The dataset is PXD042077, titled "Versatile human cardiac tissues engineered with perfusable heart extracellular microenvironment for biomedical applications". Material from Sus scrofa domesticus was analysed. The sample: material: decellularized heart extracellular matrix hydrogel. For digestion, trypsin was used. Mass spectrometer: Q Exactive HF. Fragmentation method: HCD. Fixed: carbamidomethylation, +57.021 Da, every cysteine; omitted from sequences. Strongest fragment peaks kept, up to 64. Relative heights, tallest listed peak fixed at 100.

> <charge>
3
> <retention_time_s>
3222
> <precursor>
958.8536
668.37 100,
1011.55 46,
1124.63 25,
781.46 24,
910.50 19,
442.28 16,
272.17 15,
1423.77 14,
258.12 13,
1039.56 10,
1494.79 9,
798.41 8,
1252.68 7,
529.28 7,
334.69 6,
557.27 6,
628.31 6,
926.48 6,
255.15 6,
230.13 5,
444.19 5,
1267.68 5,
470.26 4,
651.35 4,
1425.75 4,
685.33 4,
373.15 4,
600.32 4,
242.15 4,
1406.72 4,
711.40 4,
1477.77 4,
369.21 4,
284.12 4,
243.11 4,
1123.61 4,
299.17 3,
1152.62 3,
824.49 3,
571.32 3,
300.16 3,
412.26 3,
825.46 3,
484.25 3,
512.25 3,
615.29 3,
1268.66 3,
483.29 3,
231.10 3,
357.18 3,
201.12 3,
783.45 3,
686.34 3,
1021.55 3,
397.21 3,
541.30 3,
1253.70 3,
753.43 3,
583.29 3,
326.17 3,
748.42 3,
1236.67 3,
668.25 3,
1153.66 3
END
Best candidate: AWADLAGLQLLDIAGNQLTEIPEGLPR, probability 98%
Error: +3.6 ppm
Share of listed intensity explained: 84%
Backbone bonds with an ion: 19 of 26
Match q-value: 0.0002
Measured neutral mass: 2873.539 Da
Peak annotations: 230.13 -> a2; 231.10 -> int(TE); 242.15 -> int(LQ); 243.11 -> int(NQ); 255.15 -> y2-NH3; 258.12 -> b2; 272.17 -> y2; 284.12 -> int(PEG); 299.17 -> int(GLQ); 300.16 -> int(ADL); 326.17 -> y6-NH3^2; 334.69 -> y6^2; 357.18 -> int(DLAG); 373.15 -> int(WAD); 397.21 -> int(IPEG); 412.26 -> int(GLQL); 442.28 -> y4; 444.19 -> b4; 470.26 -> int(QLLD); 529.28 -> a5; 557.27 -> b5; 571.32 -> y5; 600.32 -> a6; 628.31 -> b6; 651.35 -> y6-NH3; 668.37 -> y6; 685.33 -> b7; 781.46 -> y7; 798.41 -> b8; 910.50 -> y8; 926.48 -> b9; 1011.55 -> y9; 1021.55 -> b10-H2O; 1039.56 -> b10; 1124.63 -> y10; 1267.68 -> b12; 1406.72 -> y13-NH3; 1423.77 -> y13; 1477.77 -> y14-NH3; 1494.79 -> y14